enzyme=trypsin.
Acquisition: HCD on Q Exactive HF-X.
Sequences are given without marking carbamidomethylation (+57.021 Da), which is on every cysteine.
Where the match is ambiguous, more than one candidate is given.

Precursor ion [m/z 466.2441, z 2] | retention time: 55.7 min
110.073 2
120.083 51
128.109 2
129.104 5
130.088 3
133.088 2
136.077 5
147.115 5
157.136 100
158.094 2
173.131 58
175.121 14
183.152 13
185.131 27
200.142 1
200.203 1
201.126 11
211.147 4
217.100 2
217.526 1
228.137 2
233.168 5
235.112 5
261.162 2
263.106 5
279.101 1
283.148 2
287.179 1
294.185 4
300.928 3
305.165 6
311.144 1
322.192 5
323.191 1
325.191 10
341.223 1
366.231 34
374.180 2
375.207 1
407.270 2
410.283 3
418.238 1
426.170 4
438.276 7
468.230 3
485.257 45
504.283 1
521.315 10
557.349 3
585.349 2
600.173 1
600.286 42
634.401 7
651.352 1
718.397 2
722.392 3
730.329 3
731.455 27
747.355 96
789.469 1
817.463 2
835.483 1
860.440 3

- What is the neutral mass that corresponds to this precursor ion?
  930.474 Da, obtained as 2 × (m/z − 1.00728).

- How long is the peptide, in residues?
  Residues: 7.

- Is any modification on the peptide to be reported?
  No, none.

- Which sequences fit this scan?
  ALFDYFR (0.99)

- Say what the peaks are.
  - a2, 157.136
- y5, 747.355
- immonium F, 120.083
- y3, 485.257
- y4, 600.286
- b2, 185.131
- y1, 175.121
- y2-NH3, 305.165
- int(FD), 263.106
- y2, 322.192
- immonium Y, 136.077
- int(LF-CO), 233.168
- int(FD-CO), 235.112
- int(FDY), 426.170
- y3-NH3, 468.230
- y6, 860.440
- y5-NH3, 730.329
- y1-NH3, 158.094
- int(LF), 261.162
- int(YF-CO), 283.148
- y5²⁺, 374.180
- int(DY), 279.101
- int(YF), 311.144

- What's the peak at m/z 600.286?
  That's y4 at m/z 600.286, in other words the last 4 residues (DYFR), charge 1+.